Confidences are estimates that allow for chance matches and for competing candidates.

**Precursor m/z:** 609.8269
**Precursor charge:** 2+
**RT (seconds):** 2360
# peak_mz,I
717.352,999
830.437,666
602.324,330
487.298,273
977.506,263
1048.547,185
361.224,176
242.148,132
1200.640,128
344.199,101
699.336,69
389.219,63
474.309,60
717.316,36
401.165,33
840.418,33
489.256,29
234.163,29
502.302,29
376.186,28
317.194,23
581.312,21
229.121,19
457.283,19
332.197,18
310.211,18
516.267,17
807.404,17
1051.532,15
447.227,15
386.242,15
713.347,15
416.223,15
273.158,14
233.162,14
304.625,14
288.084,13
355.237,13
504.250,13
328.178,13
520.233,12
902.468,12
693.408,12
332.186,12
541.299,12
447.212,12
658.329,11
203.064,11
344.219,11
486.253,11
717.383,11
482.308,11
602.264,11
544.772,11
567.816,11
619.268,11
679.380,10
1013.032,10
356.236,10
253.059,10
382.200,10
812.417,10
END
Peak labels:
242.15,b3
288.08,int. DDG
317.19,y3
332.20,int. LAF
361.22,a4
376.19,int. FID
389.22,b4
401.17,int. IDDG
447.23,int. AFID
474.31,a5
487.30,y5
489.26,y9²⁺
502.30,b5
516.27,y10-NH3²⁺
581.31,y11²⁺
602.32,y6
699.34,y7-H2O
717.35,y7
812.42,y8-H2O
830.44,y8
902.47,b9
977.51,y9
1048.55,y10
Shortlist:
* GLAFIDDGLAAR | firm
Modified residues: none; Formula: C54H87N15O17; Explained intensity: 82%; Measured neutral mass: 1217.639 Da

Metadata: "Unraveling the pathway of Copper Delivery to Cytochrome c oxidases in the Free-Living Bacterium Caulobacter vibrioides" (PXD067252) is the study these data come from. Species: Caulobacter vibrioides NA1000. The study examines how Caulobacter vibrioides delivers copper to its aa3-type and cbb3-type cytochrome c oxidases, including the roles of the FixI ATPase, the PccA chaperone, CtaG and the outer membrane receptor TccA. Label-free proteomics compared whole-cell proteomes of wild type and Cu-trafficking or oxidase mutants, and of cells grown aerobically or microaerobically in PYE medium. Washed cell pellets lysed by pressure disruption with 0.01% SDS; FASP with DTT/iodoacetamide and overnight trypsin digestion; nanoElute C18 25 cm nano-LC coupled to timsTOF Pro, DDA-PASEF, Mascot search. Conditions of this sample: strain: NA1000; material: whole cells. The protease here was trypsin. The experiment used timsTOF Pro as its mass spectrometer.